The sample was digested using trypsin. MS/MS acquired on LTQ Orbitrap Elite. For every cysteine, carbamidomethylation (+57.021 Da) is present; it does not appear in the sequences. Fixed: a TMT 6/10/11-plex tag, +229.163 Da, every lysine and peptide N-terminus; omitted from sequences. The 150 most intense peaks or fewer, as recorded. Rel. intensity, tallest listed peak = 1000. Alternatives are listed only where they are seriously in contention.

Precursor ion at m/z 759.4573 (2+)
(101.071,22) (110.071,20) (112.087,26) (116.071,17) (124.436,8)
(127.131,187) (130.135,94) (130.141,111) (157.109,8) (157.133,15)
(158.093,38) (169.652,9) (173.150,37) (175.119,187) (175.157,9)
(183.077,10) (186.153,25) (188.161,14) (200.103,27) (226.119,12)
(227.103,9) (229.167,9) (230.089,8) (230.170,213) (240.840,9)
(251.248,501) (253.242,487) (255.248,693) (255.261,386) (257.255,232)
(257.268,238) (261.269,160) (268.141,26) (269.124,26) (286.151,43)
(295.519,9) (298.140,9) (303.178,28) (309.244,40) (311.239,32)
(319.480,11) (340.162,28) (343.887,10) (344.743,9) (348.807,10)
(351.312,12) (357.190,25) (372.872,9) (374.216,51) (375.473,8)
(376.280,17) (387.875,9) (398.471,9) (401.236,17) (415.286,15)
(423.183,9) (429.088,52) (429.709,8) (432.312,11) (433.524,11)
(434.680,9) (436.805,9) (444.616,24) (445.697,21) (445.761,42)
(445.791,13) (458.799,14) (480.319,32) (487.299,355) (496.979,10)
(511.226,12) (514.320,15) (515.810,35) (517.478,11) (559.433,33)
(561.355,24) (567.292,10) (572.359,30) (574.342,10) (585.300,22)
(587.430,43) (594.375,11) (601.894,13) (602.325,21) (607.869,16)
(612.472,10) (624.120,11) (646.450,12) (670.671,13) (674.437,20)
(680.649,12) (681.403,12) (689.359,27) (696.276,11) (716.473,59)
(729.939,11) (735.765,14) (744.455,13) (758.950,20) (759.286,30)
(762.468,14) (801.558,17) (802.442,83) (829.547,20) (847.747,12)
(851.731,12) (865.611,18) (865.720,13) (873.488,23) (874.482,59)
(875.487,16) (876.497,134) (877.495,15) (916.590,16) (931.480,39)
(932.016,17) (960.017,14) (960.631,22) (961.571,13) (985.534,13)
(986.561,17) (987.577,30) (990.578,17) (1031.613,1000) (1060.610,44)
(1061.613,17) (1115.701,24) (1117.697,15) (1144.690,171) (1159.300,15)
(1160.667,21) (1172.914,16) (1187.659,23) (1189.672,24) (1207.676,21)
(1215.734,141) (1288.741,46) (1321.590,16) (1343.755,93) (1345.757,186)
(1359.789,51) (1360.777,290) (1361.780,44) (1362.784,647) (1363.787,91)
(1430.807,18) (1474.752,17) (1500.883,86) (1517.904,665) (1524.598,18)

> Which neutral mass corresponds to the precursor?
The neutral mass is 1516.900 Da, from (m/z − 1.00728) × 2.

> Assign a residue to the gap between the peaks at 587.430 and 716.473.
They sit 129.043 apart, and that matches glutamate (E) (residue mass 129.043).

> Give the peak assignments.
175.12 y1 +R | 303.18 y2 +Q | 374.22 y3 +A | 487.30 y4 +I | 602.33 y5 +D | 689.36 y6 +S | 802.44 y7 +L | 931.48 y8 +E | 587.43 b1 +K | 716.47 b2 +E | 829.55 b3 +L | 916.59 b4 +S | 458.80 b4^2 | 1031.61 b5 +D | 1144.69 b6 +I | 1215.73 b7 +A | 157.11 y1-18 | 158.09 y1-17 | 286.15 y2-17 | 357.19 y3-17 | 585.30 y5-17 | 559.43 a1 | 801.56 a3 | 1517.90 precursor | 101.07 Imm-Q | 112.09 Imm-R-17 | 230.17 tag ion | 127.13 reporter ion | 130.14 reporter ion | 130.14 reporter ion

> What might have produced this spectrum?
KELSDIAQR
Conf.: almost certain
Other contenders: none close

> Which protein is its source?
Fructose-bisphosphate aldolase (A0A3Q2EIU3), residues 14 to 22; the same sequence is also encoded elsewhere (other genes: 1).